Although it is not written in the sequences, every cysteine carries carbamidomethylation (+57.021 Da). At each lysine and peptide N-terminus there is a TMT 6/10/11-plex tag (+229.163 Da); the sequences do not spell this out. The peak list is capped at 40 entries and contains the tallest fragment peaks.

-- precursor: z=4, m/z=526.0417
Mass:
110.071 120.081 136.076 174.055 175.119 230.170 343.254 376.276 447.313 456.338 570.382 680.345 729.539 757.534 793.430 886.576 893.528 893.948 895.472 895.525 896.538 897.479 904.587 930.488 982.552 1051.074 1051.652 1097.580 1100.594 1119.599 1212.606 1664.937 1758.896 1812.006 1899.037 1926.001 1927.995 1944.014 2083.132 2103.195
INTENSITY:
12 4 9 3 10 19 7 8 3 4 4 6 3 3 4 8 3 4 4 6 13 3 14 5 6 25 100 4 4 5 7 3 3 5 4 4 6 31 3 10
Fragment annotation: 175.119 (y1); 982.552 (y6); 1097.580 (y7); 1212.606 (y8); 1758.896 (y12); 343.254 (b1); 456.338 (b2); 570.382 (b3); 1119.599 (b7); 1051.074 (parent++); 120.081 (immonium F); 136.076 (immonium Y); 230.170 (intact tag)
Top hit: IINYRDDEKSFSR (0.99)
Calculated mass: 2100.1369 Da | Explained intensity: 28% | From protein: Ubiquitin carboxyl-terminal hydrolase 7 (USP7, Q93009) | Location: 140-152 | Organism: Homo sapiens | Neutral mass: 2100.138 Da | Order not shown by the fragments: Y4-R5, E8-S12

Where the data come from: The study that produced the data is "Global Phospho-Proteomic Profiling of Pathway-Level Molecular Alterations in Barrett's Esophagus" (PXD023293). The sample derives from Homo sapiens. Sample conditions: material: esophageal biopsy; multiplexed: Barrett's esophagus, paired adjacent normal and non-Barrett's control biopsies. The sample was digested using trypsin. Analysis was carried out on Q Exactive HF-X. Fragment m/z values are singly charged equivalents where a charge could be assigned, and as recorded otherwise.